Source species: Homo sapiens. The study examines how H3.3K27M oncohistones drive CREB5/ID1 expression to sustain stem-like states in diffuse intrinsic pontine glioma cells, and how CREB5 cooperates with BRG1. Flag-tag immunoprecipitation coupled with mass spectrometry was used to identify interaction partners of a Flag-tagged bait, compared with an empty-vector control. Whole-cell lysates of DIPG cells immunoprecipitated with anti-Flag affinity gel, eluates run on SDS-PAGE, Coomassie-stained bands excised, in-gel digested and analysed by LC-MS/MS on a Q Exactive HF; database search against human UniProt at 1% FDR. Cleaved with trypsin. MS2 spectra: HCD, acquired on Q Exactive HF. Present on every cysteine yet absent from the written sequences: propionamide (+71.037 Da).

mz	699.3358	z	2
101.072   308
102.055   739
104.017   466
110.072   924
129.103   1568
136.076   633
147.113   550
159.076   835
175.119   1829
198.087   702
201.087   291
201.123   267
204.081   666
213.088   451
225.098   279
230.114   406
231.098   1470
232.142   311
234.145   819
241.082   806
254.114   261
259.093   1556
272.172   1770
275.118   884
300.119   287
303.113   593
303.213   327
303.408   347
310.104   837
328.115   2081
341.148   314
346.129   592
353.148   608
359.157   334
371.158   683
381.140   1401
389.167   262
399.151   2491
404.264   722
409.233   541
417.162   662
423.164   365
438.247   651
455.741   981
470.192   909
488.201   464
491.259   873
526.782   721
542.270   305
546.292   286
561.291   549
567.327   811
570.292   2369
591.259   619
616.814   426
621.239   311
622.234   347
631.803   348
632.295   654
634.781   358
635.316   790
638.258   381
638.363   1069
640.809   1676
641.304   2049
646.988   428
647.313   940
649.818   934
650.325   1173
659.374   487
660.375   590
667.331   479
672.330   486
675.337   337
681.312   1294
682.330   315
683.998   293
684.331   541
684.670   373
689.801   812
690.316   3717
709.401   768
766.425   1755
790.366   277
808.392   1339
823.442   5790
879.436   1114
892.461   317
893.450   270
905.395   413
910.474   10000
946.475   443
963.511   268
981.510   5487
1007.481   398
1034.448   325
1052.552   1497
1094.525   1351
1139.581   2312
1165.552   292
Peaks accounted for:
* 175.119 = y1+
* 303.213 = y2+
* 404.264 = y3+
* 567.327 = y4+
* 638.363 = y5+
* 709.401 = y6+
* 766.425 = y7+
* 823.442 = y8+
* 910.474 = y9+
* 455.741 = y9++
* 981.510 = y10+
* 491.259 = y10++
* 1052.552 = y11+
* 526.782 = y11++
* 1139.581 = y12+
* 570.292 = y12++
* 259.093 = b2+
* 346.129 = b3+
* 417.162 = b4+
* 488.201 = b5+
* 892.461 = y9-H2O+
* 893.450 = y9-NH3+
* 963.511 = y10-H2O+
* 561.291 = y12-H2O++
* 241.082 = b2-H2O+
* 328.115 = b3-H2O+
* 399.151 = b4-H2O+
* 470.192 = b5-H2O+
* 102.055 = a1+
* 231.098 = a2+
* 389.167 = a4+
* 159.076 = int(SA)
* 230.114 = int(SAA)
* 359.157 = int(ESAA)
* 136.076 = imm Y
Proposed peptides:
- EESAASGGAAYTKR - 99%
Molecular formula: C57H92N18O23 | Calculated monoisotopic mass: 1396.6583 Da | Precursor mass error: -0.9 ppm | Share of listed intensity explained: 54% | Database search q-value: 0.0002 | Measured neutral mass: 1396.657 Da | Order taken from the database: none